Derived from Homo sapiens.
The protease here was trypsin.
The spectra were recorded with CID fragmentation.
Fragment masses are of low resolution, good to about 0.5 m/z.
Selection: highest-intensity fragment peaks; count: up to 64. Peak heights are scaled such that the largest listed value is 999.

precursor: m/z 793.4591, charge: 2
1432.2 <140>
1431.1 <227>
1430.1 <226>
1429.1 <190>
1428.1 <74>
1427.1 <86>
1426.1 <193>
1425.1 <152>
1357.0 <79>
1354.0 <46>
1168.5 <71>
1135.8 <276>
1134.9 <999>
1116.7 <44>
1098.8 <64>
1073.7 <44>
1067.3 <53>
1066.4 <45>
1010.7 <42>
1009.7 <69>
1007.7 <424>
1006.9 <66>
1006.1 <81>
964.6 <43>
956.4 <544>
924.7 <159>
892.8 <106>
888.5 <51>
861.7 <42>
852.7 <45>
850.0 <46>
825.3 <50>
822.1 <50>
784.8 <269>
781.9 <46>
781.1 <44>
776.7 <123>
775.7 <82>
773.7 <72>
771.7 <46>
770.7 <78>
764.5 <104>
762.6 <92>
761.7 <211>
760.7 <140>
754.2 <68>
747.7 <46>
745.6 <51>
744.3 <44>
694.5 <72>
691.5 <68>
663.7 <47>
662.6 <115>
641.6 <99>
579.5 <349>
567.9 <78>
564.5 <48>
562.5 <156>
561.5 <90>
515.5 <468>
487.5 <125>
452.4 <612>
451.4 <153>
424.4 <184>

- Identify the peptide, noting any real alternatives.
    (+304.21)-FPLTEDQK(+304.21)	0.95

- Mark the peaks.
  451.4 [y1], 579.5 [y2], 694.5 [y3], 924.7 [y5], 1134.9 [y7], 452.4 [b1], 662.6 [b3], 892.8 [b5], 1007.7 [b6], 1135.8 [b7], 561.5 [y2-H2O], 562.5 [y2-NH3], 1116.7 [y7-H2O], 745.6 [b4-H2O], 424.4 [a1], 784.8 [prec-H2O²⁺], 663.7 [b3 13C]